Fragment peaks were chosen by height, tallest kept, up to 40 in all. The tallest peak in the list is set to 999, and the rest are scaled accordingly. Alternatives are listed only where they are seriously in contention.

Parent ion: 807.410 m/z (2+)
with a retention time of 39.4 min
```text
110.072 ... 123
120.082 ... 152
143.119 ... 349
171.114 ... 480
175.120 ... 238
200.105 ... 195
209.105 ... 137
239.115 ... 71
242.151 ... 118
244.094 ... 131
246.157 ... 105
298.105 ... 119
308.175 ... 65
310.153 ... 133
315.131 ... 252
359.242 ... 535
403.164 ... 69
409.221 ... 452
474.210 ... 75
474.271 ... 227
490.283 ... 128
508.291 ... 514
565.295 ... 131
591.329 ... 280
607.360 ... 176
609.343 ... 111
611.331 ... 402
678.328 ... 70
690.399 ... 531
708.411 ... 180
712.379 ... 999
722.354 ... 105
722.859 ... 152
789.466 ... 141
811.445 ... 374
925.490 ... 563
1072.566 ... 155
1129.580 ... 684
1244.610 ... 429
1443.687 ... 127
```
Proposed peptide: AVAQDGFNVTHDLAR
Assignment confidence: 99%
Modifications: none | Formula: C69H108N22O23 | Monoisotopic mass: 1612.7958 Da | Intensity explained: 69% | From protein: Glutathione hydrolase 7 (GGT7, Q9UJ14) | Protein positions: 260-274 | Precursor neutral mass: 1612.805 Da | Order not fixed by the main ion series: A1-V2
Fragment assignments:
y1 175.120
y2 246.157
y3 359.242
y4 474.271
y5 611.331
y6 712.379
y7 811.445
y8 925.490
y9 1072.566
y10 1129.580
y10²⁺ 565.295
y11 1244.610
y13²⁺ 722.354
b2 171.114
b3 242.151
y12-NH3²⁺ 678.328
a2 143.119
internal AQ 200.105
internal TH 239.115
internal QD 244.094
internal AQD 315.131
imm(H) 110.072
imm(F) 120.082
y13²⁺ isotope 722.859

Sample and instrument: Biological source: Homo sapiens. Precursor fragmentation: HCD.